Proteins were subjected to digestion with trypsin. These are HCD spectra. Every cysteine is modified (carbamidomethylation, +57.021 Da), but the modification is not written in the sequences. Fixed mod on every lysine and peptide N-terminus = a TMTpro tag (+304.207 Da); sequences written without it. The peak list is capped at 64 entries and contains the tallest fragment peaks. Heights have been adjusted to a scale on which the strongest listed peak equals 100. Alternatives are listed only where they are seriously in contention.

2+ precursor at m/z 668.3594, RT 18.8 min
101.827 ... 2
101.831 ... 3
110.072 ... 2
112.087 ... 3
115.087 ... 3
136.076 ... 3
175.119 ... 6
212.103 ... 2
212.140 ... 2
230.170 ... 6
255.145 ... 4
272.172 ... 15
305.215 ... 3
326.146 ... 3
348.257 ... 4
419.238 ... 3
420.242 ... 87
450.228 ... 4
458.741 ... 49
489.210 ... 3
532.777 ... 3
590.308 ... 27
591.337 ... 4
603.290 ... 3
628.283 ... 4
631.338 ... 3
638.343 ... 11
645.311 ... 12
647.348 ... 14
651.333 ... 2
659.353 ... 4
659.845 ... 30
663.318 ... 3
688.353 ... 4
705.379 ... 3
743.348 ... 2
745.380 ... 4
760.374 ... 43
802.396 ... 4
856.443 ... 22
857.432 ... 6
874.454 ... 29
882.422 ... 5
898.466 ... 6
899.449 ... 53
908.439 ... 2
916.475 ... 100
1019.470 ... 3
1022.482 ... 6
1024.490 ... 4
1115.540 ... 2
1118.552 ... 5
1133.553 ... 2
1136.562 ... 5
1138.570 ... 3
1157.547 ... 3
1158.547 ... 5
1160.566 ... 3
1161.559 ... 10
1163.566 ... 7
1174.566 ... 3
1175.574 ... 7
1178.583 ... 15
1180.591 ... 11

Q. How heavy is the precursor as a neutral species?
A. Evaluating 2 × (m/z − 1.00728) gives 1334.704 Da.

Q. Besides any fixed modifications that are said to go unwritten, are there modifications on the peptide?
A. The answer is no.

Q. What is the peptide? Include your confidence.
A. DPNNYRPR
Assignment confidence: very strong, 99%

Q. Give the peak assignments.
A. 112.087 imm. R-NH3, 136.076 imm. Y, 175.119 y1, 212.103 internal PN, 255.145 y2-NH3, 272.172 y2, 305.215 intact tag, 326.146 internal PNN, 420.242 b1, 450.228 y7-NH3²⁺, 458.741 y7²⁺, 489.210 internal PNNY, 532.777 b6²⁺, 591.337 y4, 631.338 b3, 645.311 internal PNNYR, 659.353 prec-H2O²⁺, 659.845 prec-NH3²⁺, 688.353 y5-NH3, 705.379 y5, 745.380 b4, 802.396 y6-NH3, 899.449 y7-NH3, 908.439 b5, 916.475 y7